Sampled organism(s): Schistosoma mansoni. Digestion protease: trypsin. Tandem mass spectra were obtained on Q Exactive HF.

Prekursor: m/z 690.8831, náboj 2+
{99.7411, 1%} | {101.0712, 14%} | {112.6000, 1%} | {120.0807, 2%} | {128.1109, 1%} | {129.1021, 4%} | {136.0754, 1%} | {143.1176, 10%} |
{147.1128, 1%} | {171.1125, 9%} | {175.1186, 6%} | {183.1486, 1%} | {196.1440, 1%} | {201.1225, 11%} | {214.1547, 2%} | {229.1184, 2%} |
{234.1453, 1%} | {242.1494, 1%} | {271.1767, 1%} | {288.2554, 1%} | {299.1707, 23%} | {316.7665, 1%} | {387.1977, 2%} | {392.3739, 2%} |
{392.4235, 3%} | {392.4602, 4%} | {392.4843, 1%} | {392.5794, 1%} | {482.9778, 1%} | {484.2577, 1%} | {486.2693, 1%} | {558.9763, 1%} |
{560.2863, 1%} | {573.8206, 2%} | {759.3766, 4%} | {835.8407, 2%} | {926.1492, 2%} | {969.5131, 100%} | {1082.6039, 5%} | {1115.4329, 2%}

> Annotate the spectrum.
y1+ 175.1186
y3+ 387.1977
y4+ 486.2693
y6+ 759.3766
y8+ 969.5131
y9+ 1082.6039
b2+ 171.1125
b3+ 299.1707
a2+ 143.1176
a3+ 271.1767
internal LS 201.1225
internal IQ-CO 214.1547
internal IQ 242.1494
internal PLSW 484.2577
immonium Q 101.0712

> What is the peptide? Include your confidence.
GIQIPLSWVPDR
Assignment confidence: 99%
Also possible: none close

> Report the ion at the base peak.
For m/z 969.5131, the assignment is y8+: the last 8 residues (PLSWVPDR), charge 1+.

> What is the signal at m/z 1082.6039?
m/z 1082.6039 = y9+; the last 9 residues (IPLSWVPDR), charge 1+.

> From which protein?
DUF3421 domain-containing protein (A0A5K4FBP2), residues 7 to 18 (not unique: other genes encoding it, 1).